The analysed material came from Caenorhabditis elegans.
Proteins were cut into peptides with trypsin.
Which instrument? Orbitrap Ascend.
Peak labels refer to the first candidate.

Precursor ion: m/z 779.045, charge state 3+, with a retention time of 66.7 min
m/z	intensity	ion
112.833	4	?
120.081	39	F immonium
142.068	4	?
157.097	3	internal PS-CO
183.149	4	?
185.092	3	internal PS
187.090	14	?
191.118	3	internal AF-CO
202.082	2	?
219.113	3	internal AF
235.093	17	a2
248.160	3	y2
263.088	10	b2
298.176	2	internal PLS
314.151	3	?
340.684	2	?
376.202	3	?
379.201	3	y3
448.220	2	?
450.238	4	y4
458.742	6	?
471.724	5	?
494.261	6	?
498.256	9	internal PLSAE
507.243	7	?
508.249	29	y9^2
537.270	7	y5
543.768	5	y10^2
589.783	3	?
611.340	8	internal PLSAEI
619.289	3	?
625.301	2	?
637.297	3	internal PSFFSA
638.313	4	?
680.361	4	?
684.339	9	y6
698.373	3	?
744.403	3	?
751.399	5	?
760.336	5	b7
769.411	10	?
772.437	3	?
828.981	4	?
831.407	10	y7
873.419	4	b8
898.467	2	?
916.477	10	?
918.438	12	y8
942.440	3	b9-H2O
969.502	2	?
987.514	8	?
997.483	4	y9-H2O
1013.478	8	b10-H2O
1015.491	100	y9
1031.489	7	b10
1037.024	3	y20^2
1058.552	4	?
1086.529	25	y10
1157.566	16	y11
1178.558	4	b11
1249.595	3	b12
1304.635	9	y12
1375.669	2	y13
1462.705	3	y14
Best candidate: MMPLSAEISAFAAPSFFSAMTK (0.99)
Chemical formula: C106H163N23O30S3 | Calculated mass: 2334.1098 Da | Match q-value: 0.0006 | Protein match: Condensin complex subunit 1 (dpy-28, Q9U2M1) | Location: 1152-1173